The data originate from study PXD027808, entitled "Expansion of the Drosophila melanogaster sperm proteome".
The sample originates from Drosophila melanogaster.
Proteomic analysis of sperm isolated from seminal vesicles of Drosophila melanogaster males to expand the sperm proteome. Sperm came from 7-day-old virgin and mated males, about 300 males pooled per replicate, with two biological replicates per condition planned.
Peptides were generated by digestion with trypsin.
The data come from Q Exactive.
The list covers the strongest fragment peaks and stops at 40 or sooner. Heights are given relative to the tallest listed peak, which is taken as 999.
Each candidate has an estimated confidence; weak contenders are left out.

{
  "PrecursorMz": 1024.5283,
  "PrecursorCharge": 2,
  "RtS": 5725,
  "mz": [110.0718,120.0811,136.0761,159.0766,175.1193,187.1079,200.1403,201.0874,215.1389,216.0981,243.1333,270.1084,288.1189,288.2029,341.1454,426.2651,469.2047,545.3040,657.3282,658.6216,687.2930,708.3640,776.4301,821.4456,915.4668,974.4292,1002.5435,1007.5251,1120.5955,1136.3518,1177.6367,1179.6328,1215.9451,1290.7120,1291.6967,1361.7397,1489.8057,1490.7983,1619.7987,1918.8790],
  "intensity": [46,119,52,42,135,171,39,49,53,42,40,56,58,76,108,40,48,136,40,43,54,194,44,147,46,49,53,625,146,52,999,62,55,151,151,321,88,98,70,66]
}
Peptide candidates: {"AESAAEGAALGIWLYQELR": 0.50, "AESAAEGAALGIWIYQELR": 0.50}
The sequence fits with Ile and with Leu.
Labelled peaks for the leading candidate:
175.1193	y1
288.2029	y2
545.3040	y4
708.3640	y5
821.4456	y6
1007.5251	y7
1120.5955	y8
1177.6367	y9
1290.7120	y10
1361.7397	y11
1489.8057	y13
201.0874	b2
288.1189	b3
687.2930	b8
915.4668	y17-18^2
270.1084	b3-18
341.1454	b4-18
159.0766	int SA
215.1389	int EL-28
243.1333	int EL
136.0761	Y immonium
1490.7983	y13 M+1